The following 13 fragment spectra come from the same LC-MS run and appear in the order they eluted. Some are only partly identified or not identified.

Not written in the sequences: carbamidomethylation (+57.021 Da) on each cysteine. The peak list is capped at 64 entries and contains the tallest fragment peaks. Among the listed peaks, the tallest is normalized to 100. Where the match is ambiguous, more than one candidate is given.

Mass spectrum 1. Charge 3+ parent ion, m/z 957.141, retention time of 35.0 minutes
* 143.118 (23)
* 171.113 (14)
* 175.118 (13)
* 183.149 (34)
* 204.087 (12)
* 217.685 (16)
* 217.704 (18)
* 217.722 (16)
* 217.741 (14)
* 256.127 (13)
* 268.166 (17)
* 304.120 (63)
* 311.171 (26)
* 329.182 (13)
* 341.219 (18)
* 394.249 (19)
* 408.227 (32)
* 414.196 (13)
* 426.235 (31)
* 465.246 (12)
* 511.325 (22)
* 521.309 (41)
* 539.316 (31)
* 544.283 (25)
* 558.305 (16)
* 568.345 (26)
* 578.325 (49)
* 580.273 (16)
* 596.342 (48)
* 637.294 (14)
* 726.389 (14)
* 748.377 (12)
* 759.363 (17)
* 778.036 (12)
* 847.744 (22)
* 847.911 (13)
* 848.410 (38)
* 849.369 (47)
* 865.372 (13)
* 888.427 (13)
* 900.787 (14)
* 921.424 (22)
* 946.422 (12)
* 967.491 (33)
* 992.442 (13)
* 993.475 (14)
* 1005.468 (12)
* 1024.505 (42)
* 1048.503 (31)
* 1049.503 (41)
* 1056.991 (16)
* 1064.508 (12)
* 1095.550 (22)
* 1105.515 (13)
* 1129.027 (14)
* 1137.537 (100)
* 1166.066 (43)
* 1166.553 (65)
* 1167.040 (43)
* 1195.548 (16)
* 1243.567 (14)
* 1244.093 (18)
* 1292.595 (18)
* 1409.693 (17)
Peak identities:
mz,ion
1137.537,y26++
578.325,b7-H2O
596.342,b7
1166.066,y27++
1024.505,y12
521.309,b6-H2O
967.491,y11
408.227,b5-H2O
426.235,b5
539.316,b6
311.171,b4-H2O
568.345,a7
143.118,a2
511.325,a6
1095.550,y13
268.166,int(GPI)
1409.693,y16
558.305,y6
1129.027,y26-NH3++
171.113,b2
726.389,y8
329.182,b4
847.911,y19++
414.196,int(P(ox)GDK)
175.118,y1
256.127,int(TGP)
Best candidate: GLTGPIGP(ox)P(ox)GPAGAP(ox)GDKGEAGPSGPAGPTGAR
Certainty: 0.20
Alternative assignments: GLTGPIGPP(ox)GP(ox)AGAP(ox)GDKGEAGPSGPAGPTGAR (0.20)
Positional isomers that this scan does not fully resolve.

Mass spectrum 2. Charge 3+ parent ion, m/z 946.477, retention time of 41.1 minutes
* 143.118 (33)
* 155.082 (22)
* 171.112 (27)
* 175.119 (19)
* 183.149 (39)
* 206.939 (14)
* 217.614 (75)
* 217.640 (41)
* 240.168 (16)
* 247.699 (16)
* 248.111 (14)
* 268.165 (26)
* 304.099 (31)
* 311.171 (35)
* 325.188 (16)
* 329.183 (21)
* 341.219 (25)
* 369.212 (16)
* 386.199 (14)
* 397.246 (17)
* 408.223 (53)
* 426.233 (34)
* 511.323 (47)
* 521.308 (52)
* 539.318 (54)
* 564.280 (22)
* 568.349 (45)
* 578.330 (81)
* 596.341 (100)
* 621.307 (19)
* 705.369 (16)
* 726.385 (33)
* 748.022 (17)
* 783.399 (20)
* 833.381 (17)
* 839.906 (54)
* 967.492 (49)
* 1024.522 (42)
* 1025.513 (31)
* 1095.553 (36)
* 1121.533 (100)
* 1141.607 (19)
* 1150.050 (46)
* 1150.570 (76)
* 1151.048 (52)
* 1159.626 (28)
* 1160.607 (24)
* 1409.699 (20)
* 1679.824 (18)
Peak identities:
mz,ion
596.341,b7
1121.533,y26++
578.330,b7-H2O
839.906,y19++
539.318,b6
408.223,b5-H2O
521.308,b6-H2O
967.492,y11
511.323,a6
1150.050,y27++
1024.522,y12
1095.553,y13
311.171,b4-H2O
426.233,b5
726.385,y8
143.118,a2
1159.626,b14
171.112,b2
268.165,int(GPI)
155.082,int(GP)
329.183,b4
1409.699,y16
783.399,y9
175.119,y1
1141.607,b14-H2O
325.188,int(GPIG)
705.369,y16++
369.212,int(LTGP)
386.199,int(KGEA)
Best candidate: GLTGPIGPP(ox)GPAGAPGDKGEAGPSGPAGPTGAR
Certainty: 0.35

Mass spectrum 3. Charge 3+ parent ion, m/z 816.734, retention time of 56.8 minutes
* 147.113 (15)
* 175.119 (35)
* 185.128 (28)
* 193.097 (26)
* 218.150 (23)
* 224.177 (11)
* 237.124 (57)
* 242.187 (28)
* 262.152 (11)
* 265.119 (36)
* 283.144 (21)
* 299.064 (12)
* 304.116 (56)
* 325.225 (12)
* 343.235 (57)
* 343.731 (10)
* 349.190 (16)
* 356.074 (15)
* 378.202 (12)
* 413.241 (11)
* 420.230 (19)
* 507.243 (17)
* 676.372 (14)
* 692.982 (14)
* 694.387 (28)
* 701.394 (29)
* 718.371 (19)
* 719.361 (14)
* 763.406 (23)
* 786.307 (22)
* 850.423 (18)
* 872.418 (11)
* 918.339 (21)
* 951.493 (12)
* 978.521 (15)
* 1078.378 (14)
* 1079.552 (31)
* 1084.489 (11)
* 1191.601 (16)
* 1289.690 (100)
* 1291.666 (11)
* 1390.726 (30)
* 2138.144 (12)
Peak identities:
mz,ion
237.124,a2
265.119,b2
763.406,y8
507.243,b4
1191.601,b10
147.113,y1
676.372,y7
378.202,b3
951.493,y10
Best candidate: TYLEVVHSVYMSSTSSASGTGRK as its M+1 isotope
Certainty: 0.90
Share of listed intensity explained: 20%
Bonds covered: 8 of 22
Organism: Bos taurus

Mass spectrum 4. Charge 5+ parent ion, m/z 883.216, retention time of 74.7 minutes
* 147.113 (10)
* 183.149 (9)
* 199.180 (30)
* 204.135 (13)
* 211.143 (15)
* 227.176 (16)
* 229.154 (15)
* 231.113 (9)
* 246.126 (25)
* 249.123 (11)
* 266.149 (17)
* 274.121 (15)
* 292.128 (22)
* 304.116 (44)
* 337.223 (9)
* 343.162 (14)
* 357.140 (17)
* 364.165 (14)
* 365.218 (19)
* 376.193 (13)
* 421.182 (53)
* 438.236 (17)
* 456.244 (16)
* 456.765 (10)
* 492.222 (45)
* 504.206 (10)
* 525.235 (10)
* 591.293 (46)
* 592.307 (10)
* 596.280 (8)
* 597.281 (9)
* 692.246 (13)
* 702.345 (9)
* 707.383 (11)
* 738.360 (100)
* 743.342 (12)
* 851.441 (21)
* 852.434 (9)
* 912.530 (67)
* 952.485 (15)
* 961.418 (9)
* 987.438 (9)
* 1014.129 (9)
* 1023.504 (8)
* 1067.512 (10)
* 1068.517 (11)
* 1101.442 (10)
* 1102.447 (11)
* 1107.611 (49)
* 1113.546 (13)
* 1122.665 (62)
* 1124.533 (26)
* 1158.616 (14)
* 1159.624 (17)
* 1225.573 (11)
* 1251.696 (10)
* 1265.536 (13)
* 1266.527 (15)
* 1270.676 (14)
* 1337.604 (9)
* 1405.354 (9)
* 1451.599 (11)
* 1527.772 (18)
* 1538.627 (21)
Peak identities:
mz,ion
738.360,y7
421.182,y4
591.293,y6
492.222,y5
1124.533,y11
246.126,a2
851.441,y8
365.218,int(PPAV)
266.149,int(PPA)
274.121,b2
952.485,y9
364.165,y3
204.135,y2
1225.573,y12
1068.517,y10 isotope
1102.447,b10 isotope
147.113,y1
1067.512,y10
1101.442,b10
1337.604,b23++
Best candidate: CLSTPCHTSGHICYFVTKPNSPEPPAVFTGDTLFVAGCGK as its M+2 isotope
Certainty: 0.90
Share of listed intensity explained: 40%
Bonds covered: 15 of 39
Organism: Bos taurus

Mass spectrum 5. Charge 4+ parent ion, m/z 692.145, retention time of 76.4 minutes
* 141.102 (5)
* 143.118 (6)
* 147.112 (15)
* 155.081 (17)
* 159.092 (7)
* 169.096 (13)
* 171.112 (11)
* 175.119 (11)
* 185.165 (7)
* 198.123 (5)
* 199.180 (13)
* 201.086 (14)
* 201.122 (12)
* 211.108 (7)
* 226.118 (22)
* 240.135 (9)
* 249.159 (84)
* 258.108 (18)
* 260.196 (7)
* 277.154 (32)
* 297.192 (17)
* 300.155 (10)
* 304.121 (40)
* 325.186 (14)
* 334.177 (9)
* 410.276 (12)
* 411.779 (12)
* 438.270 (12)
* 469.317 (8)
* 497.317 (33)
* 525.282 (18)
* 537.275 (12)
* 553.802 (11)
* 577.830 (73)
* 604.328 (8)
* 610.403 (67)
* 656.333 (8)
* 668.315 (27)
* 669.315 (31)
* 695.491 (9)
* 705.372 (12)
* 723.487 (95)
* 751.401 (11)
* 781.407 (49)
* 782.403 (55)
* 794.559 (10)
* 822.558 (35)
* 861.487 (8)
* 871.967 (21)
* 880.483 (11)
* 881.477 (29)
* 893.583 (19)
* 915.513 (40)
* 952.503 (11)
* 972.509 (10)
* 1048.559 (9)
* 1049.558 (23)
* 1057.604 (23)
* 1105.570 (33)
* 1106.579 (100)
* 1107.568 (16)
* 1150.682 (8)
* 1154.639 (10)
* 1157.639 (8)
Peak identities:
mz,ion
723.487,b6
249.159,b4++
610.403,b5
915.513,y8
822.558,b7
497.317,b4
871.967,y16++
893.583,b8
258.108,int(AEG)
297.192,b5-NH3++
147.112,y1
411.779,b7++
705.372,y6
751.401,y13++
300.155,int(VAE)
794.559,a7
695.491,a6
1150.682,b11
861.487,b16++
1157.639,y10
604.328,y5
260.196,y2
Best candidate: RLNIIIVAEGAIDTQNKPITSEQIK as its M+1 isotope
Certainty: 0.99
Share of listed intensity explained: 39%
Bonds covered: 15 of 24
Organism: Bos taurus

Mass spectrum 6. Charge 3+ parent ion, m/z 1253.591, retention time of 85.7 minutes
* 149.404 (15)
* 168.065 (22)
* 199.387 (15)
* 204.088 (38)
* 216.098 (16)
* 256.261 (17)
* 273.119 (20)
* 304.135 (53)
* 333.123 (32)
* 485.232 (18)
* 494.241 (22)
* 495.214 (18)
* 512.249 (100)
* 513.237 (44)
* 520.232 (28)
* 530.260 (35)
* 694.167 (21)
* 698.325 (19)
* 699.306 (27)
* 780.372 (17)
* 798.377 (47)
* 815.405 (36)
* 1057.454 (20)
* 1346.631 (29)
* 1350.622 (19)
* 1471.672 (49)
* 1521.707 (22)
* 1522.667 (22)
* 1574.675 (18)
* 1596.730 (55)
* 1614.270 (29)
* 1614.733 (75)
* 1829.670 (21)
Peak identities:
mz,ion
512.249,b6-H2O
1596.730,y14
1471.672,y28++
798.377,b8-NH3
513.237,b6-NH3
815.405,b8
530.260,b6
1614.270,y30++
520.232,y4
699.306,b7-NH3
1057.454,y9
273.119,b3
698.325,b7-H2O
216.098,int(TN)
Best candidate: GTNTGVWVGVSGSEASEALSRDPETLVGYSMVGCQR as its M+2 isotope
Certainty: 0.60

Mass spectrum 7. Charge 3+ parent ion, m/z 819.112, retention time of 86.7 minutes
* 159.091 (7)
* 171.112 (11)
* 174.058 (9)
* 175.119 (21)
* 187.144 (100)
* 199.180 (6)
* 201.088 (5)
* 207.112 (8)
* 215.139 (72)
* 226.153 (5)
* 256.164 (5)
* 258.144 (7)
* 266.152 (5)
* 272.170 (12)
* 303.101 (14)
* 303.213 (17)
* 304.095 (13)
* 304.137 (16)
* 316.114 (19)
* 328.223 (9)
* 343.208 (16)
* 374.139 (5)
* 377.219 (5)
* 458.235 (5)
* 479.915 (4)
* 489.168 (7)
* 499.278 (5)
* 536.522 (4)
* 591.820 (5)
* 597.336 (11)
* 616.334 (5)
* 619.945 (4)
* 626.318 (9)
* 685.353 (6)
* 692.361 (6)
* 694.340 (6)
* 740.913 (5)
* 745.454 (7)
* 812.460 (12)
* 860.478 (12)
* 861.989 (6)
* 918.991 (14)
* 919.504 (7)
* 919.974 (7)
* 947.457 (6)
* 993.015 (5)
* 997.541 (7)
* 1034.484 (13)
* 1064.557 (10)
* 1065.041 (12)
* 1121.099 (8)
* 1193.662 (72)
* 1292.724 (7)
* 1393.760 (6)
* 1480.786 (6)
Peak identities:
mz,ion
187.144,a2
1193.662,y11
215.139,b2
175.119,y1
918.991,y18++
860.478,y8
171.112,int(IG)
597.336,y11++
1064.557,y21++
328.223,b3
1121.099,y22++
1292.724,y12
745.454,y7
258.144,int(IGS)
997.541,y9
1393.760,y13
1480.786,y14
740.913,y14++
499.278,y9++
Best candidate: TIIGSFN(deam)GALSTVPVHDLGSTVIR
Certainty: 0.85
Share of listed intensity explained: 57%
Bonds covered: 11 of 23
Organism: Bos taurus

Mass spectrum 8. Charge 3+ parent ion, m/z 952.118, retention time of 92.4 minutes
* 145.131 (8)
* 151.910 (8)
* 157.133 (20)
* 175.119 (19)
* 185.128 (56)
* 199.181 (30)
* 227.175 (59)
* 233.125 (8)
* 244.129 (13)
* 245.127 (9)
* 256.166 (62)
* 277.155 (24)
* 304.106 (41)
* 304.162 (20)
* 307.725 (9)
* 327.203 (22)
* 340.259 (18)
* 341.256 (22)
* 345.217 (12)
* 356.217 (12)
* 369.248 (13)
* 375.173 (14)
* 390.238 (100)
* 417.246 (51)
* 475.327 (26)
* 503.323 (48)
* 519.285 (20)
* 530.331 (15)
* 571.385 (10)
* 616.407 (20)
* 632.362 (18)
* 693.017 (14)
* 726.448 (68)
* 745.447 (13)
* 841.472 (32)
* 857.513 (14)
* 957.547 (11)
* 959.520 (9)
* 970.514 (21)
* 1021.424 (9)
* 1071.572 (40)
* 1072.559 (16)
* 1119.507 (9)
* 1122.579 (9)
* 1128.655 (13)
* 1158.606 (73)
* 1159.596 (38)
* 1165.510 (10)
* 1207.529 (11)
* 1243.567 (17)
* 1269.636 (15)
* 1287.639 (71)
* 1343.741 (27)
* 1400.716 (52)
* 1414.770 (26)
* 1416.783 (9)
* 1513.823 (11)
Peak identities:
mz,ion
256.166,b3
185.128,b2
341.256,a4
304.162,y2
157.133,a2
175.119,y1
369.248,b4
1207.529,y20++
1021.424,y8
Best candidate: LAALASDFSEDTLQEKIEEMAEQER as its M+1 isotope
Certainty: 0.85
Share of listed intensity explained: 16%
Bonds covered: 7 of 24
Organism: Bos taurus

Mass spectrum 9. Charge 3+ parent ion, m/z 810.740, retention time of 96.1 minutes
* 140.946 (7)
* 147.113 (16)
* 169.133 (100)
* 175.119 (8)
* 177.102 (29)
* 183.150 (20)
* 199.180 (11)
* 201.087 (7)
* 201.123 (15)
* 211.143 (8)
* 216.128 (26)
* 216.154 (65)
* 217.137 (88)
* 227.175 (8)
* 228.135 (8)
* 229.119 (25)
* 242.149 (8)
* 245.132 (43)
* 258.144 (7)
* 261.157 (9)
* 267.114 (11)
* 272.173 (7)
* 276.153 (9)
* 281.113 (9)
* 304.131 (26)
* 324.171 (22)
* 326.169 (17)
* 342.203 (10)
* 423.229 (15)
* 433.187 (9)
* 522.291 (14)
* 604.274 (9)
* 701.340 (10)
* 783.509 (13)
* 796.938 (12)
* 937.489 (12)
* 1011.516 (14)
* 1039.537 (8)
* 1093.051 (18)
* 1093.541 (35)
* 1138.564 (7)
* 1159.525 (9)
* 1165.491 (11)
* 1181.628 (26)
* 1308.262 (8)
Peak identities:
mz,ion
217.137,a2
245.132,b2
1093.051,y18++
147.113,y1
423.229,y3
522.291,y4
1011.516,y17++
796.938,y13++
342.203,int(VLE)
276.153,y2
258.144,y2-H2O
Best candidate: LMYGQEDVPRDVLEYVVFEK as its M+1 isotope
Certainty: 0.90
Share of listed intensity explained: 29%
Bonds covered: 7 of 19
Organism: Bos taurus

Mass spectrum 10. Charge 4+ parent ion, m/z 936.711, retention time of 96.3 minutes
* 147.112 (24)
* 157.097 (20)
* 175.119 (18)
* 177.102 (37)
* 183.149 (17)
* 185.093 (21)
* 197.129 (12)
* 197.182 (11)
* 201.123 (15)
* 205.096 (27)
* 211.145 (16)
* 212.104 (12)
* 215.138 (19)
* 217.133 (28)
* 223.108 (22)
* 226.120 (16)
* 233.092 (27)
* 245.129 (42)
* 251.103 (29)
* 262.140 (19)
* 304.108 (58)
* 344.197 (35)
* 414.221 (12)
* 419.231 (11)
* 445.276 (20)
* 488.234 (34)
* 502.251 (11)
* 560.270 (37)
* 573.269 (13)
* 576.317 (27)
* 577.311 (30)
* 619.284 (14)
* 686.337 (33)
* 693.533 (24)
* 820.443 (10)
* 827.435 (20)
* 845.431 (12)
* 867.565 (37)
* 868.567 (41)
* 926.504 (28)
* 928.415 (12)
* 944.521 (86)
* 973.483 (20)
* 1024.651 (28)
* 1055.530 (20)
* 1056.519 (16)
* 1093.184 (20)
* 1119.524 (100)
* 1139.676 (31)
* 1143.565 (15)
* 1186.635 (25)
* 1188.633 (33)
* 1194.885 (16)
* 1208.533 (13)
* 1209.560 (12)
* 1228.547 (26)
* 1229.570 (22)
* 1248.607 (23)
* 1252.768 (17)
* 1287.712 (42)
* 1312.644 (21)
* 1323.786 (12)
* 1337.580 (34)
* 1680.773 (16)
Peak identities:
mz,ion
1119.524,y9
944.521,b9
1287.712,b12
560.270,y9++
344.197,int(VPF)
1188.633,b11
577.311,y4
926.504,b9-H2O
576.317,b5
1228.547,y21++
147.112,y1
1312.644,b24++
1055.530,y9-CH4SO
827.435,b8-H2O
1056.519,y28+++
414.221,b8-H2O++
Best candidate: KIGYNPATVPFVPISGWHGDNMLEPSPNM(ox)PWFK as its M+1 isotope
Certainty: 0.25
Alternative assignments: KIGYNPATVPFVPISGWHGDNMLEP(ox)SPNMPWFK as its M+1 isotope (0.15); KIGYNPATVPFVPISGWHGDNMLEPSP(ox)NMPWFK as its M+1 isotope (0.15)
Positional isomers that this scan does not fully resolve.

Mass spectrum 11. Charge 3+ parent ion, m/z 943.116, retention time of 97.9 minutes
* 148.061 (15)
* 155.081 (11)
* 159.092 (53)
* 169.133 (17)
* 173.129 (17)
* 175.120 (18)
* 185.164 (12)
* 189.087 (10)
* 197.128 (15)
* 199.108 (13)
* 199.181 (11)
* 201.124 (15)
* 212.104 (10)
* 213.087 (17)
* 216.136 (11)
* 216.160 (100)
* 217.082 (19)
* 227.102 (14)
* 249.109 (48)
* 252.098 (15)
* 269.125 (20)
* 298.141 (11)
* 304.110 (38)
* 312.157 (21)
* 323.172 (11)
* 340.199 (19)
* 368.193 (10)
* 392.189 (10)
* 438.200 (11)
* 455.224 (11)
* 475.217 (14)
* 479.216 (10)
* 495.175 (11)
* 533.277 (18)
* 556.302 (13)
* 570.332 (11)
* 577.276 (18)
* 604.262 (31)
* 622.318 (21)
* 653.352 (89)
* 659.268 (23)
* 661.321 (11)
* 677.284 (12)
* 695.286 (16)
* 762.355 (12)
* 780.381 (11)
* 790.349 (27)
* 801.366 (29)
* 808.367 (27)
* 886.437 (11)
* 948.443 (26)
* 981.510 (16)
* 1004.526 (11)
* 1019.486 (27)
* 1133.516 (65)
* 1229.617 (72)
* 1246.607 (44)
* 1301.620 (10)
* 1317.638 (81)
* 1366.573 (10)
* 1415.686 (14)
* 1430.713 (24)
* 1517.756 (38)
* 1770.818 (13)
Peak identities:
mz,ion
653.352,y6
1229.617,y12
159.092,W immonium
249.109,y2
604.262,int(PDVYE)
808.367,b7
312.157,int(PDV)
217.082,b2
577.276,int(PEAAAH)
695.286,b6
148.061,y1
475.217,int(PDVY)
1415.686,y13
556.302,y5
677.284,b6-H2O
780.381,a7
495.175,b4
298.141,int(PEA)
189.087,a2
479.216,int(YDSL)
Best candidate: SEYDSLLPDVYEWPEAAAHPPPITE as its M+1 isotope
Certainty: 0.90
Share of listed intensity explained: 35%
Bonds covered: 10 of 24
Organism: Bos taurus

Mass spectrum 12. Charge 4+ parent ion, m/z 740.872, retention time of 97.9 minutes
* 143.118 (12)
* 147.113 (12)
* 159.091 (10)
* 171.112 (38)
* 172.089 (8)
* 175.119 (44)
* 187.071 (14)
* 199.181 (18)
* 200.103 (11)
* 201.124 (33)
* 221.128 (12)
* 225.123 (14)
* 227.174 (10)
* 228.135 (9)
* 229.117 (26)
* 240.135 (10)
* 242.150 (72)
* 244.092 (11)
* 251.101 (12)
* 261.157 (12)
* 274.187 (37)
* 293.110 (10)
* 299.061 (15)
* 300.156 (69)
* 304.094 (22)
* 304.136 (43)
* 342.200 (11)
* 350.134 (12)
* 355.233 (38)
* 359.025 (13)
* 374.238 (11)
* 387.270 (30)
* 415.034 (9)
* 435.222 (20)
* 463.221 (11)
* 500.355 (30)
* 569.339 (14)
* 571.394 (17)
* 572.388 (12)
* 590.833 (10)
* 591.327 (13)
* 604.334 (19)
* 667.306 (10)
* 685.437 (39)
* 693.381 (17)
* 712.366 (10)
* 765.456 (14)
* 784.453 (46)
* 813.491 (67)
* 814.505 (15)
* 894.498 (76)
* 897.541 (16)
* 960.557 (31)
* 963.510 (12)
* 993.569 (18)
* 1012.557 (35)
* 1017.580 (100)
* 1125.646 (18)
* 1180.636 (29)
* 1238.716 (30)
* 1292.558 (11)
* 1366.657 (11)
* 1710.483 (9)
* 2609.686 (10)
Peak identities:
mz,ion
894.498,b8
201.124,a2
229.117,b2
604.334,y5
993.569,b9
765.456,b7
569.339,b5
261.157,y2
147.113,y1
374.238,y3
342.200,b3
1292.558,y10
159.091,W immonium
Best candidate: DLLRAPVEVAAQFEKWEDEETELNK as its M+1 isotope
Certainty: 0.90
Share of listed intensity explained: 18%
Bonds covered: 11 of 24
Organism: Bos taurus

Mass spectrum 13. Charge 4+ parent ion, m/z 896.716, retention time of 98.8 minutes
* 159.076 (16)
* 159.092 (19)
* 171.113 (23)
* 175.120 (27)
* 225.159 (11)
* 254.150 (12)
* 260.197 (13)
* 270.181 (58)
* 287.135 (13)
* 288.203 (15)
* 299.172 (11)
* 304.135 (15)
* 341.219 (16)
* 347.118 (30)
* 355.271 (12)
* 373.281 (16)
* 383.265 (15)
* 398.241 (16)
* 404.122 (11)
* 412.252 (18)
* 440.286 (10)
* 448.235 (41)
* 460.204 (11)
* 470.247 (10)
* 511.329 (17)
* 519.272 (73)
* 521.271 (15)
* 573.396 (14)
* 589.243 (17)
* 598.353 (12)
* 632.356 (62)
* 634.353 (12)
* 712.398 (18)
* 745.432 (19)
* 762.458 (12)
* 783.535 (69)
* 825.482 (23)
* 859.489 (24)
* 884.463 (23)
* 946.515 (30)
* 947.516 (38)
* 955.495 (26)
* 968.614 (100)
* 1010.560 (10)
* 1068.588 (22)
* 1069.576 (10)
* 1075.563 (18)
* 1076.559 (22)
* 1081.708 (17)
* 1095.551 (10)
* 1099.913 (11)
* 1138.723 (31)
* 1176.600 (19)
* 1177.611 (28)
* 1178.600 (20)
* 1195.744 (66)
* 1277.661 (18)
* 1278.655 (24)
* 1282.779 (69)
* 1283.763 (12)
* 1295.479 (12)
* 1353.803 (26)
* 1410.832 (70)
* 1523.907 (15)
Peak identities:
mz,ion
175.120,y1
955.495,y9
884.463,y8
1068.588,y10
159.076,b2
287.135,b3
470.247,y4
Best candidate: SAQPGVLASQVLDLRDEEFSVSSVLASDVIHASR as its M+1 isotope
Certainty: 0.60

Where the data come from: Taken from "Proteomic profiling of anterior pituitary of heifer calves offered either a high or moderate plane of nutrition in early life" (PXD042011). The analysed material came from Bos taurus. Experimental condition: material: anterior pituitary; time: 21 weeks of age. Enzyme used for proteolysis: trypsin. The peptide ions were fragmented by HCD; the mass spectrometer was Q Exactive HF.